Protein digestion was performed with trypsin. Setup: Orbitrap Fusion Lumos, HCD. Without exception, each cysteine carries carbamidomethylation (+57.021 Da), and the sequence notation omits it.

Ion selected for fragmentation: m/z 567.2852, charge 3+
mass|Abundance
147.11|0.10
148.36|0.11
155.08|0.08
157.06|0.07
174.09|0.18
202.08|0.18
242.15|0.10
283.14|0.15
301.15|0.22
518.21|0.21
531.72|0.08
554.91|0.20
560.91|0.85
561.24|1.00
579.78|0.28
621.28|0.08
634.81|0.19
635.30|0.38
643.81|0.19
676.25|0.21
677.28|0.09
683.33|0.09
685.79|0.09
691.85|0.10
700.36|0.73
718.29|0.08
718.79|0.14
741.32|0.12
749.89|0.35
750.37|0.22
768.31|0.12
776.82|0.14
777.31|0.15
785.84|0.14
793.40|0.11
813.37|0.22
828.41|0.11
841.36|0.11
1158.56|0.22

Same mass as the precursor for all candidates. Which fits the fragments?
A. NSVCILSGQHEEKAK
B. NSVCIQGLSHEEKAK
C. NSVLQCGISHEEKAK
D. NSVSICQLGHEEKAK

Answer C: NSVLQCGISHEEKAK.

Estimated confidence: confident
Annotated peaks: 147.11 = y1, 828.41 = y7, 1158.56 = y10, 579.78 = y10++, 643.81 = y11++, 700.36 = y12++, 749.89 = y13++, 793.40 = y14++, 202.08 = b2, 301.15 = b3, 634.81 = y11-H2O++, 635.30 = y11-NH3++, 691.85 = y12-NH3++, 283.14 = b3-H2O, 174.09 = a2, 242.15 = internal LQ